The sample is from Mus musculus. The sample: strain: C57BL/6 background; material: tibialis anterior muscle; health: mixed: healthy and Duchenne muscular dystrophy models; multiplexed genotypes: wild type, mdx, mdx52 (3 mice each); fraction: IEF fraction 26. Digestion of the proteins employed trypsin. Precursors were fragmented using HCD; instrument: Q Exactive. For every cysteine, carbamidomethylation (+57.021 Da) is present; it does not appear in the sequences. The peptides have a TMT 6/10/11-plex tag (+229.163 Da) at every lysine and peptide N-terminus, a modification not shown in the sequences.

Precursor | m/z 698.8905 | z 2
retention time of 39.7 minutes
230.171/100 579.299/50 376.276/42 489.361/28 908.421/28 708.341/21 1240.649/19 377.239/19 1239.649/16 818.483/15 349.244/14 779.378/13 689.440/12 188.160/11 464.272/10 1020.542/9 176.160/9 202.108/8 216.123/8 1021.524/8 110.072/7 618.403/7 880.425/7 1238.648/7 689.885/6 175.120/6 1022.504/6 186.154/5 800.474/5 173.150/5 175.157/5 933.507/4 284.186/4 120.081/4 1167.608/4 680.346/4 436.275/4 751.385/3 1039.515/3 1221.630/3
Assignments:
376.276 → y1 +K
489.361 → y2 +L
618.403 → y3 +E
689.440 → y4 +A
818.483 → y5 +E
933.507 → y6 +D
1020.542 → y7 +S
377.239 → b1 +F
464.272 → b2 +S
579.299 → b3 +D
708.341 → b4 +E
779.378 → b5 +A
908.421 → b6 +E
800.474 → y5-H2O
349.244 → a1
436.275 → a2
680.346 → a4
751.385 → a5
880.425 → a6
689.885 → precursor-H2O^2
120.081 → F immonium
230.171 → cleaved tag
Peptide: FSDEAELK, very strong
Precursor mass error: +0.9 ppm; Intensity explained: 75%; Backbone bonds with an ion: 7 of 7; Protein: Neogenin (Neo1, P97798); Position in protein: 242-249; Neutral mass: 1395.766 Da